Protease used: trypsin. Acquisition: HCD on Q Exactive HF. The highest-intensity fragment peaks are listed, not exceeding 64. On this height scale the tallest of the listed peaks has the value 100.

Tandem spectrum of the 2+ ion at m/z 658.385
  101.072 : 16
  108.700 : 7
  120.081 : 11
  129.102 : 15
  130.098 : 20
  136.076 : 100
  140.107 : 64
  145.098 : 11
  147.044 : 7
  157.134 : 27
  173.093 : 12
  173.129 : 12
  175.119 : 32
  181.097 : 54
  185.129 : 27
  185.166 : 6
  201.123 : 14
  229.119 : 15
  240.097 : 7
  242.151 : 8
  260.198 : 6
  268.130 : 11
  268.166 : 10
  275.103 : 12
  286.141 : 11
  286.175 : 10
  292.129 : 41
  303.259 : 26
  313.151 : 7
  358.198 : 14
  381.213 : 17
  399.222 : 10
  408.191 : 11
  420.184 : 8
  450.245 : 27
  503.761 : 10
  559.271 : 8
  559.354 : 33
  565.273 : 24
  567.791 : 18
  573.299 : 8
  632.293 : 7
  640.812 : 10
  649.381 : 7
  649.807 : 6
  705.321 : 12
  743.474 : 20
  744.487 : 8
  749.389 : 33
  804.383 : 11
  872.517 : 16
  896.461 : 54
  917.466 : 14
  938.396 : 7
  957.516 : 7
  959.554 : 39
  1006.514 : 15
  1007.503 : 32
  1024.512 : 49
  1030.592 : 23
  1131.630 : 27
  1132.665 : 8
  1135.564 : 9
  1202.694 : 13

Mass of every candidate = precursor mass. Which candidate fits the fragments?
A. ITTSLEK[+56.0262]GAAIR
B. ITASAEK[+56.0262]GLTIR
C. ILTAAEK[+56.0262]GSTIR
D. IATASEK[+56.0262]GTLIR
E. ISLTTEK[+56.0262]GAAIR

Answer: D

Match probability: 0.90
Fragment ions:
- 157.134: a2
- 175.119: y1
- 185.129: b2
- 268.166: b3-H2O
- 286.175: b3
- 559.354: y5
- 573.299: b6
- 649.381: p-H2O^2
- 743.474: y6
- 872.517: y7
- 959.554: y8
- 1030.592: y9
- 1131.630: y10
- 1202.694: y11